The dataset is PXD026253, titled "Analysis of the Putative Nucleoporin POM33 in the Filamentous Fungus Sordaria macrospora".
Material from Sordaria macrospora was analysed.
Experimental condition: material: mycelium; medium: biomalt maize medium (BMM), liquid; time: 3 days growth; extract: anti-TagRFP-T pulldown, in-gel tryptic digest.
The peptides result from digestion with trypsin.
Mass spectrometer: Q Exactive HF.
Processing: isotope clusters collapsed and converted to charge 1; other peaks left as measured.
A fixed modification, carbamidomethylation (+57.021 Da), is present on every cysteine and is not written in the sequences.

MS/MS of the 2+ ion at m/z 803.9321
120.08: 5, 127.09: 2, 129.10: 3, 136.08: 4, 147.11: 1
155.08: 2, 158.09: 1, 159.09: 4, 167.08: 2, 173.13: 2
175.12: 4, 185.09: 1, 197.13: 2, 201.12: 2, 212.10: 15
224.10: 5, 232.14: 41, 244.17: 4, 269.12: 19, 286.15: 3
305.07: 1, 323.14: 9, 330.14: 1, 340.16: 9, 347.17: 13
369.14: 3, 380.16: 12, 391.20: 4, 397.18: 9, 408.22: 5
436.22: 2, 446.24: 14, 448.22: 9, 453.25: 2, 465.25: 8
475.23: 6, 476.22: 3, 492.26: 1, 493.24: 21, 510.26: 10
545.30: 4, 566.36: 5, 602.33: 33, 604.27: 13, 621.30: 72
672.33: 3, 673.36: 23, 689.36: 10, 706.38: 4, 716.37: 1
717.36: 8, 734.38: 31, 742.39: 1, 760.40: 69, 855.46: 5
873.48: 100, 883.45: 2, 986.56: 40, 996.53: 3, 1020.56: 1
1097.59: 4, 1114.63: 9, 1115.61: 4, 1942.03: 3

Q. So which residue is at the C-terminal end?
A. Arginine (R).

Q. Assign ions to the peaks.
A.
175.12 y1
232.14 y2
347.17 y3
446.24 y4
545.30 y5
602.33 y6
673.36 y7
760.40 y8
873.48 y9
986.56 y10
1114.63 y11
493.24 b5
621.30 b6
734.38 b7
158.09 y1-17
330.14 y3-17
742.39 y8-18
475.23 b5-18
476.22 b5-17
604.27 b6-17
716.37 b7-18
717.36 b7-17
197.13 a2
465.25 a5
127.09 int. GP-28
155.08 int. GP
173.13 int. LS-28
201.12 int. LS
212.10 int. PN
269.12 int. GPN
340.16 int. PNQ
397.18 int. GPNQ
453.25 int. PNQI

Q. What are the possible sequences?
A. (pyro)-QLGPNQILSAGVVDGR, high

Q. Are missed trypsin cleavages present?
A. Missed cleavages: none.

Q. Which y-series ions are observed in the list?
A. y1, y2, y3, y4, y5, y6, y7, y8, y9, y10 and y11.

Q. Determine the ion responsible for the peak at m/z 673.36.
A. The peak at m/z 673.36 is assigned to y7, which represents the last 7 residues (AGVVDGR), charge 1+.